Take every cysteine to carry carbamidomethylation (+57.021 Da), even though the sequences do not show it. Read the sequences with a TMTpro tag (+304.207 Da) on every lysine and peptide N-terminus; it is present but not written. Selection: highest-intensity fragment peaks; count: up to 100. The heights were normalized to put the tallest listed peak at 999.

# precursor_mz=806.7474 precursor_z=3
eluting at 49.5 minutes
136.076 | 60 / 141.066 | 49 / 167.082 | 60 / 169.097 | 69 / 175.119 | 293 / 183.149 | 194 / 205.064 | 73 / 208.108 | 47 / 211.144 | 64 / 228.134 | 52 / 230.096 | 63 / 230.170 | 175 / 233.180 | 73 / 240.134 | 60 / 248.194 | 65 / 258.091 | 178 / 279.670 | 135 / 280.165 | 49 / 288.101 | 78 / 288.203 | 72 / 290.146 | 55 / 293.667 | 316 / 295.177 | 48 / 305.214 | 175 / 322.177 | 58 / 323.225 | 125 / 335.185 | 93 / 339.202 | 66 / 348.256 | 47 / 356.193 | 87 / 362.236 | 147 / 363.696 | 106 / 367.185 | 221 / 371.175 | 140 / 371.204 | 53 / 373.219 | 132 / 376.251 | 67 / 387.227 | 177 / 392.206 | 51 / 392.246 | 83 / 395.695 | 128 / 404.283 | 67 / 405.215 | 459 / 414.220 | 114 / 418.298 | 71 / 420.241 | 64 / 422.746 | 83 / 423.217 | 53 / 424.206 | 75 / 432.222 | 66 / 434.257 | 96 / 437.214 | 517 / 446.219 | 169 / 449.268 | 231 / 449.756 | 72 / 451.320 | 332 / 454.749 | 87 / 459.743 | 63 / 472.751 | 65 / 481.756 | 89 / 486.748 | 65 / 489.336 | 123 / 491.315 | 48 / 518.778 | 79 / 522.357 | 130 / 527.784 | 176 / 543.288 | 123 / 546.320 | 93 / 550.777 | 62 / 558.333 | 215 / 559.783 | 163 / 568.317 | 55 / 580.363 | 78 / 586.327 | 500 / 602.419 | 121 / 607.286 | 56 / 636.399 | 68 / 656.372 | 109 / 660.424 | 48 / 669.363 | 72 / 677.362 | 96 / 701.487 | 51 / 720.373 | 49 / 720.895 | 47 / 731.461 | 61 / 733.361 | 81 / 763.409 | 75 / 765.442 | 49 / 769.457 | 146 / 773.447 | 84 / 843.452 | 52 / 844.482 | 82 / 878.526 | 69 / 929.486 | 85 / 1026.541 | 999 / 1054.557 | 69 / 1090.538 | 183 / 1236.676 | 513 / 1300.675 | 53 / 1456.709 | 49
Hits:
  GSHM[Oxidation]GTVQPIPCLLSM[Oxidation]PTR - 99%
Mods: oxidation on M4 and oxidation on M16
Calculated mass: 2417.2190 Da
Error: +0.6 ppm
Share of listed intensity explained: 50%
Bond coverage: 12 of 18
Precursor neutral mass: 2417.220 Da
Order not shown by the fragments: V7-Q8, P9-I10, P11-L13, S15-M16, P17-T18
Fragment annotation: 175.12 (y1), 293.67 (b3++), 305.21 (tag ion), 339.20 (int. QPI), 356.19 (y3-NH3), 362.24 (b1), 367.19 (b4++), 371.18 (int. IPC), 373.22 (y3), 395.70 (b5++), 437.21 (b6-H2O++), 446.22 (b6++), 449.27 (b2), 486.75 (b7-H2O++), 543.29 (y5-CH4SO), 550.78 (b8-H2O++), 558.33 (a3), 559.78 (b8++), 568.32 (b3-H2O), 586.33 (b3), 607.29 (y5), 656.37 (y6-CH4SO), 669.36 (b4-CH4SO), 720.37 (y6), 733.36 (b4), 769.46 (y7-CH4SO), 929.49 (y8-CH4SO), 1026.54 (y9-CH4SO), 1054.56 (b8-CH4SO), 1090.54 (y9), 1236.68 (y11-CH4SO), 1300.68 (y11)

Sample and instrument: The sample was prepared from Rattus norvegicus. Digestion protease: trypsin. Instrument = Orbitrap Fusion; fragmentation = HCD.